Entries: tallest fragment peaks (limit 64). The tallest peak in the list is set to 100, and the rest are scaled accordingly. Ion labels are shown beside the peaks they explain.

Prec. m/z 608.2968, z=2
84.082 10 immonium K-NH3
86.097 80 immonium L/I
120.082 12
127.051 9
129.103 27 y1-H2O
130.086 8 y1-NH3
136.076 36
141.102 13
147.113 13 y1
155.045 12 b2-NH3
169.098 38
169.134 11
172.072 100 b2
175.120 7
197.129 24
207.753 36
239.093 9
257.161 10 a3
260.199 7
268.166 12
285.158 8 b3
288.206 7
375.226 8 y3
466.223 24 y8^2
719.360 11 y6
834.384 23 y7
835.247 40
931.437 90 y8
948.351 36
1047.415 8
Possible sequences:
* GNIPDESQVEK (0.99)
Modified residues: none
Molecular formula: C50H82N14O21
Share of listed intensity explained: 58%
Bond coverage: 6 of 10
From protein: Pleckstrin homology domain-containing family S member 1 (PLEKHS1, Q5SXH7)
Location: 310-320
Observed mass: 1214.579 Da
Order taken from the database: G1-N2, E6-Q8, V9-E10

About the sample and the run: Sample from Homo sapiens. The protease used was trypsin. Fragmentation: HCD; instrument: Q Exactive HF.